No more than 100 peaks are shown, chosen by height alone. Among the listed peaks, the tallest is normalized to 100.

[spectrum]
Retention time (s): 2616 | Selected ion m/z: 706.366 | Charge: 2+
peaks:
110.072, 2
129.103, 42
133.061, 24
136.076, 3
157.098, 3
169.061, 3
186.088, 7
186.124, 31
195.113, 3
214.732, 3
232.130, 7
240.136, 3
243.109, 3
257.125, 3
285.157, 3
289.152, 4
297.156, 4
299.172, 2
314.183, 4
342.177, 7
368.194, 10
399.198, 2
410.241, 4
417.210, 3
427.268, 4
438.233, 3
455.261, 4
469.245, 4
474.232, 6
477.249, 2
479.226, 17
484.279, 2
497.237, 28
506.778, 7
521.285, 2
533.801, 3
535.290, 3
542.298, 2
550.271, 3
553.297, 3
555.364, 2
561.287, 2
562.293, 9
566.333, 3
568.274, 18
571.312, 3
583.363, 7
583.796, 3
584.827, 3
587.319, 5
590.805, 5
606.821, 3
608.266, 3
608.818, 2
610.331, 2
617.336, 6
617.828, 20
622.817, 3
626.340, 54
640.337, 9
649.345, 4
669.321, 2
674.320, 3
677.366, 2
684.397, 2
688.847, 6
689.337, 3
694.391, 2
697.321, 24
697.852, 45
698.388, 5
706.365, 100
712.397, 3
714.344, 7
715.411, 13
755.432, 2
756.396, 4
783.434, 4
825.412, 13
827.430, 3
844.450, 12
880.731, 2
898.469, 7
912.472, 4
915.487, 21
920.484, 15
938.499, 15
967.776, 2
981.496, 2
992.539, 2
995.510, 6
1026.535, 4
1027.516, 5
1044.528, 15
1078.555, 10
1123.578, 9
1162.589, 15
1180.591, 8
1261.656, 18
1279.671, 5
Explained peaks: y1 at 133.061, y2 at 232.130, y3 at 289.152, y4 at 417.210, y5 at 474.232, y6 at 587.319, y7 at 715.411, y8 at 844.450, y9 at 915.487, y10 at 1044.528, b4 at 368.194, b5 at 497.237, b6 at 568.274, b7 at 697.321, b8 at 825.412, b9 at 938.499, b10 at 995.510, b11 at 1123.578, b11++ at 562.293, b12 at 1180.591, b12++ at 590.805, b13 at 1279.671, b13++ at 640.337, y4-H2O at 399.198, y7-NH3 at 698.388, y8-NH3 at 827.430, y9-NH3 at 898.469, y10-H2O at 1026.535, y10-NH3 at 1027.516, y12-NH3++ at 606.821, b5-H2O at 479.226, b6-H2O at 550.271, b9-H2O at 920.484, b12-H2O at 1162.589, b13-H2O at 1261.656, a5 at 469.245, a7 at 669.321, precursor-NH3++ at 697.852, precursor++ at 706.365, int(GV-CO) at 129.103, int(GV) at 157.098, int(GQ) at 186.088, int(GK) at 186.124, int(GQG) at 243.109, int(QGV) at 285.157, int(LGQ) at 299.172, int(GQGV) at 342.177, int(KLGQ) at 427.268
Plausible peptides: {"(-17.03)-QAGKEAEKLGQGVN": "99%"}
Chemical formula: C59H98N18O22
Explained intensity: 72%
Cleavages seen: 10 of 13
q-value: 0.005
From protein: Suprabasin (SBSN, Q6UWP8)
Position in protein: 486-499
Organism: Homo sapiens

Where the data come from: Species: Homo sapiens. Recorded for this sample: extract: MHC class I immunoprecipitated peptides. Was there a digestion step? No, the peptides were measured without protease treatment. Measured on orbitrap.